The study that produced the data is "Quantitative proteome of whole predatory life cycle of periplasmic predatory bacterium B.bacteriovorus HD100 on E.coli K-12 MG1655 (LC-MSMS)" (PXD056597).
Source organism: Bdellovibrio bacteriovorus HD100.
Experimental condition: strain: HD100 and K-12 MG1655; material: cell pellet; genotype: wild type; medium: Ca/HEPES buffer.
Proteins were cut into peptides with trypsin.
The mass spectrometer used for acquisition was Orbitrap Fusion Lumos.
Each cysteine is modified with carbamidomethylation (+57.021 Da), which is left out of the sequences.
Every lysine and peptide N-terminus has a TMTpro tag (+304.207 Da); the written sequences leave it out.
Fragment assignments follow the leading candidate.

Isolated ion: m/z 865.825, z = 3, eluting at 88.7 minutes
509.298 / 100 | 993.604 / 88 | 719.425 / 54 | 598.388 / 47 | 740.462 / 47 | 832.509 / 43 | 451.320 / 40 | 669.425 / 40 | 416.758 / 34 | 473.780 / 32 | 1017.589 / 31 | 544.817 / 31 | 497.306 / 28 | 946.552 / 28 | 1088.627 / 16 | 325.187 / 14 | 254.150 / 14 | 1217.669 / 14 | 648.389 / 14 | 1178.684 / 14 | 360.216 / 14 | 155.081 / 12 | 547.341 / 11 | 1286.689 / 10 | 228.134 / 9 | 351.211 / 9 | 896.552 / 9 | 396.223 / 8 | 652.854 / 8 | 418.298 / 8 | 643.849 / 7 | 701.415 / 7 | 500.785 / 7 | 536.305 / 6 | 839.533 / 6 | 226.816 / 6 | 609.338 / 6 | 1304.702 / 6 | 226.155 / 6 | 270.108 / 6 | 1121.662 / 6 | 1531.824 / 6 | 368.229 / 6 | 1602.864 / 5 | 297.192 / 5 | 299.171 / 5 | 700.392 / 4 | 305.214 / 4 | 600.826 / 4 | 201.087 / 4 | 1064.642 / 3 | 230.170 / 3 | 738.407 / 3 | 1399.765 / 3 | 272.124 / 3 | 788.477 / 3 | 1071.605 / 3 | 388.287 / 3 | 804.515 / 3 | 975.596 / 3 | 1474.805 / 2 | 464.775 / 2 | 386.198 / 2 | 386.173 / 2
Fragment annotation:
155.081 int(PG)
201.087 int(AE)
228.134 int(LN)
254.150 int(PGV)
272.124 int(AAE)
299.171 int(ALN)
305.214 whole tag
325.187 int(APGV)
396.223 int(PGVAA)
418.298 b1
451.320 y1
497.306 y7^2
547.341 b2
598.388 y2
648.389 b3
669.425 y3
701.415 b4-H2O
719.425 b4
740.462 y4
804.515 a5
832.509 b5
839.533 y5
896.552 y6
946.552 b6
993.604 y7
1017.589 b7
1064.642 y8
1071.605 b8-NH3
1088.627 b8
1121.662 y9
1178.684 y10
1217.669 b9
1286.689 b10-H2O
1304.702 b10
1399.765 b11-H2O
1474.805 b12
1531.824 b13
1602.864 b14
Proposed sequence: LETALNAAESLGGAPGVAAFK, 99%
Modified residues: only the fixed ones; Monoisotopic mass: 2594.4565 Da; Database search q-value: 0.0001; Protein match: Uncharacterized protein (Bd0149, Q6MRD8); Observed mass: 2594.453 Da; Residues whose order the peaks leave open: none